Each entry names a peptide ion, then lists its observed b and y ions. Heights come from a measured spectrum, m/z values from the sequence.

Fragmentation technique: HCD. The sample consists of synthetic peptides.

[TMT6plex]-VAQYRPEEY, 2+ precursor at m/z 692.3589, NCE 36
182.081, 13% y1
311.124, 4% y2
329.239, 61% b1
400.276, 43% b2
424.253, 71% b5²⁺
440.166, 2% y3
472.779, 4% b6²⁺
528.334, 100% b3
537.219, 43% y4
537.301, 51% b7²⁺
601.822, 35% b8²⁺
691.398, 46% b4
693.320, 13% y5
847.499, 7% b5
856.384, 16% y6
984.442, 17% y7
1055.479, 97% y8

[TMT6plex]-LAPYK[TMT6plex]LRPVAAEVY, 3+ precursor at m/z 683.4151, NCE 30
182.081, 38% y1
281.150, 15% y2
343.254, 11% b1
414.291, 12% b2
516.336, 5% b5²⁺
572.878, 5% b6²⁺
650.929, 9% b7²⁺
748.990, 2% b9²⁺
784.508, 5% b10²⁺
817.977, 9% y12²⁺
820.027, 9% b11²⁺
853.496, 9% y13²⁺
884.548, 100% b12²⁺
934.082, 28% b13²⁺

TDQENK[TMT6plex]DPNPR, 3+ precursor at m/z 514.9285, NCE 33
175.119, 4% y1
217.082, 12% b2
242.137, 4% y4²⁺
272.172, 11% y2
345.140, 4% b3
386.215, 3% y3
478.280, 3% y6²⁺
483.267, 100% y4
535.301, 18% y7²⁺
598.294, 6% y5
599.823, 19% y8²⁺
663.852, 24% y9²⁺
721.365, 11% y10²⁺

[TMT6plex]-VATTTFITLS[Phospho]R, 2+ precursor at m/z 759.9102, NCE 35
175.119, 42% y1
329.239, 100% b1
400.276, 41% b2
501.323, 22% b3
602.371, 15% b4
703.419, 55% b5
850.487, 54% b6
963.571, 35% b7
1064.619, 17% b8

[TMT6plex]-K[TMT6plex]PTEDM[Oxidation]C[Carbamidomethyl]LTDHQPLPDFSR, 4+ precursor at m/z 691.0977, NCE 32
175.119, 3% y1
294.218, 7% b1²⁺
311.153, 4% y5²⁺
409.219, 16% y3
416.222, 2% y7²⁺
457.789, 2% b4²⁺
515.303, 11% b5²⁺
524.246, 1% y4
548.780, 4% y9²⁺
587.428, 5% b1
588.820, 3% b6²⁺
601.632, 15% b11³⁺
621.299, 26% y5
644.318, 37% b12³⁺
668.836, 7% b7²⁺
676.669, 2% b13³⁺
714.364, 4% b14³⁺
725.378, 4% b8²⁺
734.383, 4% y6
775.902, 5% b9²⁺
785.057, 2% b16³⁺
831.436, 100% y7
833.415, 37% b10²⁺
901.945, 9% b11²⁺
959.495, 5% y8
965.974, 3% b12²⁺
1029.598, 1% b5
1087.978, 1% y18²⁺

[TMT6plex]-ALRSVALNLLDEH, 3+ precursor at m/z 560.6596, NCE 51
156.077, 100% y1
285.119, 5% y2
285.700, 7% b3²⁺
301.207, 13% b1
329.216, 6% b4²⁺
378.750, 5% b5²⁺
400.146, 3% y3
414.269, 20% b6²⁺
470.811, 12% b7²⁺
527.832, 35% b8²⁺
584.374, 1% b9²⁺
657.424, 2% b4
756.493, 3% b5
827.530, 6% b6
940.614, 3% b7
1054.657, 9% b8
1167.741, 1% b9

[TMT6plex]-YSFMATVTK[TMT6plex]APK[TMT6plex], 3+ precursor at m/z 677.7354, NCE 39
376.276, 32% y1
393.234, 23% b1
451.315, 9% y4²⁺
473.328, 100% y2
480.266, 21% b2
501.839, 12% y5²⁺
544.366, 32% y3
551.373, 5% y6²⁺
601.897, 8% y7²⁺
627.334, 26% b3
637.416, 7% y8²⁺
702.936, 6% y9²⁺
744.420, 15% b9²⁺
758.374, 18% b4
776.470, 6% y10²⁺
779.939, 10% b10²⁺
819.986, 6% y11²⁺
829.412, 19% b5
930.459, 13% b6
1002.671, 8% y5
1101.740, 4% y6
1130.575, 5% b8

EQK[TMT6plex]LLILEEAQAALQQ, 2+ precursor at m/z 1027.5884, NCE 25
147.076, 7% y1
258.108, 33% b2
275.135, 50% y2
388.219, 30% y3
459.256, 19% y4
530.293, 15% y5
598.876, 6% b8²⁺
615.366, 6% b3
658.352, 10% y6
663.398, 12% b9²⁺
698.916, 22% b10²⁺
728.450, 8% b4
729.389, 5% y7
762.945, 36% b11²⁺
798.464, 100% b12²⁺
833.982, 89% b13²⁺
841.534, 15% b5
858.432, 3% y8
890.525, 23% b14²⁺
899.038, 2% y14²⁺
954.619, 38% b6
987.474, 5% y9
1067.703, 23% b7
1100.558, 6% y10
1196.745, 16% b8
1325.788, 16% b9
1396.825, 19% b10
1524.883, 19% b11
1595.921, 18% b12
1666.958, 23% b13
1780.042, 17% b14

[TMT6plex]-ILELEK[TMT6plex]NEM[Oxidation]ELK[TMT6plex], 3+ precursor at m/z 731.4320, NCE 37
343.254, 100% b1
376.276, 68% y1
456.338, 44% b2
489.360, 53% y2
585.381, 67% b3
592.886, 31% b6²⁺
618.402, 32% y3
649.908, 38% b7²⁺
683.394, 15% y7²⁺
698.465, 32% b4
714.429, 66% b8²⁺
747.916, 7% y8²⁺
765.438, 8% y4
787.947, 4% b9²⁺
804.458, 9% y9²⁺
827.508, 41% b5
852.468, 12% b10²⁺
868.979, 8% y10²⁺
909.010, 12% b11²⁺
925.521, 21% y11²⁺
1008.523, 7% y6
1427.851, 4% b8
1817.013, 11% b11

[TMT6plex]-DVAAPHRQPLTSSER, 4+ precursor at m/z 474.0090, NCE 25
175.119, 8% y1
239.616, 3% y4²⁺
290.140, 4% y5²⁺
304.162, 2% y2
345.197, 7% b1
368.875, 27% b8³⁺
391.194, 9% y3
395.209, 4% y7²⁺
401.226, 19% b9³⁺
404.214, 4% y10³⁺
410.729, 3% b6²⁺
436.565, 85% y11³⁺
438.921, 56% b10³⁺
444.266, 21% b2
460.244, 9% y12³⁺
472.603, 18% b11³⁺
478.226, 31% y4
488.780, 5% b7²⁺
501.614, 3% b12³⁺
515.303, 62% b3
516.946, 5% y14³⁺
530.625, 1% b13³⁺
537.289, 12% y9²⁺
552.809, 27% b8²⁺
573.639, 3% b14³⁺
579.273, 81% y5
586.340, 57% b4
601.336, 1% b9²⁺
605.818, 34% y10²⁺
654.344, 100% y11²⁺
657.878, 13% b10²⁺
689.863, 10% y12²⁺
692.357, 5% y6
708.401, 3% b11²⁺
725.381, 2% y13²⁺
789.410, 4% y7
917.469, 1% y8

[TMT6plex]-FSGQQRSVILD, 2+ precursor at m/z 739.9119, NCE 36
247.129, 14% y2
360.213, 2% y3
377.239, 28% b1
464.271, 12% b2
467.259, 28% b6²⁺
510.775, 20% b7²⁺
521.292, 8% b3
546.313, 36% y5
551.796, 4% y10²⁺
560.309, 61% b8²⁺
616.851, 100% b9²⁺
649.351, 24% b4
673.393, 67% b10²⁺
702.414, 5% y6
777.409, 12% b5
830.473, 3% y7
933.510, 2% b6
958.532, 1% y8
1015.553, 8% y9
1102.585, 39% y10
1119.611, 5% b8
1232.695, 5% b9